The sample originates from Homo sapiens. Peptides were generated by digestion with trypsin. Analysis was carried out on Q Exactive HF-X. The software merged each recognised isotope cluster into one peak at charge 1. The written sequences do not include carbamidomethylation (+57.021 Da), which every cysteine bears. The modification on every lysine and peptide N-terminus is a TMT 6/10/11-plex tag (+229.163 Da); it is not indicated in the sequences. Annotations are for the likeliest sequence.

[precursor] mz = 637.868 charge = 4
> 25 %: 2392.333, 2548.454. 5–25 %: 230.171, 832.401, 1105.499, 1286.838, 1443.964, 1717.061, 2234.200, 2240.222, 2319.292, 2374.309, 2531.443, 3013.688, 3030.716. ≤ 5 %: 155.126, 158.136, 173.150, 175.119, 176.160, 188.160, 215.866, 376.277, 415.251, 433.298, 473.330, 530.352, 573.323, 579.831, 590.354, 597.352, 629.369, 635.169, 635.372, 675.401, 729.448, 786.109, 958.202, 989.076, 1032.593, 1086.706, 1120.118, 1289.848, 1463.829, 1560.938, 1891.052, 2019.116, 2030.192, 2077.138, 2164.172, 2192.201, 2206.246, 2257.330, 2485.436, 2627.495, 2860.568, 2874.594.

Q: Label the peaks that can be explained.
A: 376.277: y1 +K, 473.330: y2 +P, 530.352: y3 +G, 729.448: y5 +AQ, 1086.706: y6 +K, 1443.964: y7 +K, 1717.061: y10 +SAD, 415.251: b3 +GGA, 573.323: b5 +AS, 832.401: b8 +GSD, 1105.499: b11 +SAD, 1891.052: b14 +KKA, 2019.116: b15 +Q, 2548.454: precursor, 230.171: cleaved tag

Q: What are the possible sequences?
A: GGAASGSDSADKKAQGPK (prob. 99%)

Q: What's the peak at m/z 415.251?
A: The peak at m/z 415.251 is assigned to b3, which represents the first 3 residues (GGA), charge 1+.

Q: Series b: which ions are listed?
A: b3, b5, b8, b11, b14 and b15.

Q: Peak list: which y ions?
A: y1, y2, y3, y5, y6, y7 and y10.

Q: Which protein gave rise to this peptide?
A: Peptidyl-prolyl cis-trans isomerase NIMA-interacting 4 (PIN4, Q9Y237), residues 15 to 32.